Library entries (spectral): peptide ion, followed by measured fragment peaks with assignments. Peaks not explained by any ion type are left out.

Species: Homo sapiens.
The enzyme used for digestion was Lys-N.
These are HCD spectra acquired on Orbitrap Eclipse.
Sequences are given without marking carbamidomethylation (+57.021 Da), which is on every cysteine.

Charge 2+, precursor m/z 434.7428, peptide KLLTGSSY
136.075 / 92 [imm. Y]
159.077 / 4 [TG internal]
182.081 / 100 [y1+]
215.138 / 4 [LT internal]
228.098 / 3 [TGS-H2O internal]
242.186 / 6 [b2+]
246.108 / 5 [TGS internal]
251.102 / 16 [y2-H2O+]
269.113 / 35 [y2+]
333.140 / 5 [TGSS internal]
337.259 / 9 [b3-H2O+]
355.271 / 12 [b3+]
359.190 / 5 [LTGS internal]
438.307 / 8 [b4-H2O+]
456.320 / 4 [b4+]
513.339 / 11 [b5+]
572.378 / 4 [a6+]
582.363 / 15 [b6-H2O+]
600.372 / 19 [b6+]
659.406 / 8 [a7+]
669.389 / 13 [b7-H2O+]
687.404 / 21 [b7+]
Reliability: 0.99